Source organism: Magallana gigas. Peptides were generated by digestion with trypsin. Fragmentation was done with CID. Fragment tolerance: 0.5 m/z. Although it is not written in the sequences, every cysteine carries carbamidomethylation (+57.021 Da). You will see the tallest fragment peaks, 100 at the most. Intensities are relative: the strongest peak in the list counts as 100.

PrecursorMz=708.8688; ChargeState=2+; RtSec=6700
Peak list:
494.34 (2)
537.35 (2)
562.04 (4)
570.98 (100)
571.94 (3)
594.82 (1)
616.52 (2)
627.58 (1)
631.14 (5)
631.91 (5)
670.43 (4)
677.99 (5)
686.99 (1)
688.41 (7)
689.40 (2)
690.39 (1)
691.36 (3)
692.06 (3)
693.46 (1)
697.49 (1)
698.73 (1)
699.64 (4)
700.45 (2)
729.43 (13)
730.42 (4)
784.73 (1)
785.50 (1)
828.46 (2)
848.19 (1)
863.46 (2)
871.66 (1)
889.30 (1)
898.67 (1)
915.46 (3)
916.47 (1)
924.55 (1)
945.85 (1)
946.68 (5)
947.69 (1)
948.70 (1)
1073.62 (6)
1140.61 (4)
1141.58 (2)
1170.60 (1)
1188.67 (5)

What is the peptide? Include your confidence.
YLPQSVPFYFR
Certainty: 99%

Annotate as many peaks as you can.
570.98  y_9^2+
729.43  y_5
688.41  b_6
670.43  b_6-18
1140.61  y_9
730.42  y_5 iso1
1141.58  y_9 iso1
689.40  b_6 iso1